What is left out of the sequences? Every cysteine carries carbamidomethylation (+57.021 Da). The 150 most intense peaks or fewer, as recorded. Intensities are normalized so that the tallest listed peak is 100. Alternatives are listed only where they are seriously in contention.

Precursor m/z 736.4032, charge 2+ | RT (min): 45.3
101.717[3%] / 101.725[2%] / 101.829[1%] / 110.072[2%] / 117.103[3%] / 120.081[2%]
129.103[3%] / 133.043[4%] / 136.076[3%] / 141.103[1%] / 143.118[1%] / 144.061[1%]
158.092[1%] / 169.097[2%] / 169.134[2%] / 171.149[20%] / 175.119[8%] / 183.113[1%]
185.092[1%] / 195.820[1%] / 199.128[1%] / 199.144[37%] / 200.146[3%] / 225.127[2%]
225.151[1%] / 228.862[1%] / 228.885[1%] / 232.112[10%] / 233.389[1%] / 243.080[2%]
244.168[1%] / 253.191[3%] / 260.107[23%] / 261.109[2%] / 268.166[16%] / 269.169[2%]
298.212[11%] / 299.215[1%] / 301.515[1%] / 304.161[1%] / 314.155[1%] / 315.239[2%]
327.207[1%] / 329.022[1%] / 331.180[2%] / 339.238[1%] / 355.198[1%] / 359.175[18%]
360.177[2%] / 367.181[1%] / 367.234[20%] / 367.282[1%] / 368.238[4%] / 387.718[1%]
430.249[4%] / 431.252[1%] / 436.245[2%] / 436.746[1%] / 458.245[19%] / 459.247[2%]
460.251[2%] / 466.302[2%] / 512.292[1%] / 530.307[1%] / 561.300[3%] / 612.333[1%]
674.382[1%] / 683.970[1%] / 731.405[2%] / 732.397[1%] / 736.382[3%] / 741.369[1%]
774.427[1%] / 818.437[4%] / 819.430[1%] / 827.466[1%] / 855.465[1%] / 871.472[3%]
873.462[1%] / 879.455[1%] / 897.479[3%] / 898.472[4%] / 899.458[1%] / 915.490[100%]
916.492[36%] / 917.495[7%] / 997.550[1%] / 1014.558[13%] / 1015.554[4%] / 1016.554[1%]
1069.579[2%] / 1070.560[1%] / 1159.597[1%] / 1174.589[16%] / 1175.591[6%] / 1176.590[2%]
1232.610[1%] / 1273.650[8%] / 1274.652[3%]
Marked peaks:
mz,ion
175.119,y1+ +R
304.161,y2+ +E
561.300,y5+ +TGV
674.382,y6+ +I
731.405,y7+ +G
818.437,y8+ +S
915.490,y9+ +P
1014.558,y10+ +V
1174.589,y11+ +C
1273.650,y12+ +V
199.144,b2+ +VV
298.212,b3+ +V
458.245,b4+ +C
1069.579,b11+
158.092,y1-NH3+
897.479,y9-H2O+
898.472,y9-NH3+
171.149,a2+
430.249,a4+
185.092,int PS
232.112,int VC-CO
260.107,int VC
355.198,int PSGI
359.175,int VVC
133.043,Imm-C(cam)
200.146,b2+ iso1
261.109,int VC iso1
299.215,b3+ iso1
360.177,int VVC iso1
431.252,a4+ iso1
459.247,b4+ iso1
916.492,y9+ iso1
917.495,y9+ iso2
1015.554,y10+ iso1
1016.554,y10+ iso2
1175.591,y11+ iso1
1176.590,y11+ iso2
1274.652,y12+ iso1
Best hit: VVVCVPSGITGVER, probability 0.99
PTMs: only the fixed ones | Calculated mass: 1470.7864 Da | Bonds covered: 11 of 13 | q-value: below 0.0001 | Neutral mass: 1470.792 Da | Stretches of unproven order: T10-G11

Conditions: Sample: Streptomyces peucetius subsp. caesius. Digest: trypsin. The fragmentation method was HCD, and the measurements were made on Q Exactive HF.